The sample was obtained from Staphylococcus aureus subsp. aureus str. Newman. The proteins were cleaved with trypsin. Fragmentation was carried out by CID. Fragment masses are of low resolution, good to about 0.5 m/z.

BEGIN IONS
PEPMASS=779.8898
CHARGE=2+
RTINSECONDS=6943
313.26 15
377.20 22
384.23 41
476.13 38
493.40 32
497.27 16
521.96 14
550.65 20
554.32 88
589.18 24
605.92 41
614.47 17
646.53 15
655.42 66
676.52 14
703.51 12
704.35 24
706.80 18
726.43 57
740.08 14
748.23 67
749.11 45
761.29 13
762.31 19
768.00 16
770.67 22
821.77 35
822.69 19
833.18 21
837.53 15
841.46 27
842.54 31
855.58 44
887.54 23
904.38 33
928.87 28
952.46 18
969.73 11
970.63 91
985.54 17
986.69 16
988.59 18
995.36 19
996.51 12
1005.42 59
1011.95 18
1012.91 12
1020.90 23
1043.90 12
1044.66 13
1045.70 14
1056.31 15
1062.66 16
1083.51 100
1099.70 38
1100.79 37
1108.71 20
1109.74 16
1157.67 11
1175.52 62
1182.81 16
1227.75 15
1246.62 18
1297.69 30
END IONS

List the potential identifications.
NFDVLDEATGLAQR[Label:13C(6)15N(4)] (high)

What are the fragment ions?
313.26: y2; 377.20: b3; 384.23: y3; 476.13: b4; 497.27: y4; 554.32: y5; 589.18: b5; 655.42: y6; 704.35: b6; 726.43: y7; 855.58: y8; 904.38: b8; 952.46: y9-H2O; 970.63: y9; 1005.42: b9; 1083.51: y10; 1175.52: b11; 1246.62: b12; 1297.69: y12

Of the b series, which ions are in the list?
b3, b4, b5, b6, b8, b9, b11 and b12.